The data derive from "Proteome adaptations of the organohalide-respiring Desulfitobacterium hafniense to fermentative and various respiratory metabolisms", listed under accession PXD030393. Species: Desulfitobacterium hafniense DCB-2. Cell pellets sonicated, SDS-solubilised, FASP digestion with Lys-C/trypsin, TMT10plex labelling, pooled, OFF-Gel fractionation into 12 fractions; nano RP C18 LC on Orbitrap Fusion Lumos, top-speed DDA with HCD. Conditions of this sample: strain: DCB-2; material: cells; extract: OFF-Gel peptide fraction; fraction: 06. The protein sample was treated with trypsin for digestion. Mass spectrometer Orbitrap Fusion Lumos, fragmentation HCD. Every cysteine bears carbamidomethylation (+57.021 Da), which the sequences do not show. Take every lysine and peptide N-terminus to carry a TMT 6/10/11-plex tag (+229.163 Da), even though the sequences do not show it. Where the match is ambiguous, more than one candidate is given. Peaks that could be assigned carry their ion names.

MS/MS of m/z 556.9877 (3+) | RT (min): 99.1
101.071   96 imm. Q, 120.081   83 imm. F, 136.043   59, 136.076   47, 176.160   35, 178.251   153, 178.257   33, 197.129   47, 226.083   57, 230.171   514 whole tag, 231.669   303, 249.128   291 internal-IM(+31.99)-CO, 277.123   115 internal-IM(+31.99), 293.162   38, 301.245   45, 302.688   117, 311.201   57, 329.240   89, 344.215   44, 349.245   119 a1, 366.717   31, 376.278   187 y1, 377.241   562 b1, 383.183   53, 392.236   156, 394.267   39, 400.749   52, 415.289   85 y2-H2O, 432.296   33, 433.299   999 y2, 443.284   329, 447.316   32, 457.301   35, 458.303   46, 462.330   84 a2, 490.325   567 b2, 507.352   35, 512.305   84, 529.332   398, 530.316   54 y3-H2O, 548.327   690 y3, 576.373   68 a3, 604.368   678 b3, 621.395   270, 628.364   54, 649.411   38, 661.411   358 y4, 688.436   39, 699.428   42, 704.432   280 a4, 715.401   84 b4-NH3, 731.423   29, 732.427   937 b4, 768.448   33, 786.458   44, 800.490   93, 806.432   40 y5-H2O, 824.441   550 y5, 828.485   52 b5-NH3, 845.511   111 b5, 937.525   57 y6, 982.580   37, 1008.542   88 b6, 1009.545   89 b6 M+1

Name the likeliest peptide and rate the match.
FINQIM(+31.99)LDGK
Reliability: 90%
Other contenders: none in contention

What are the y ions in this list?
y1, y2, y3, y4, y5 and y6.

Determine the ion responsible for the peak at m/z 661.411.
For m/z 661.411, the assignment is y4: the last 4 residues (LDGK), charge 1+.

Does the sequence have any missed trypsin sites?
There are none.

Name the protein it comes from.
Small ribosomal subunit protein uS7 (rpsG, B8G1W2), residues 26 to 35.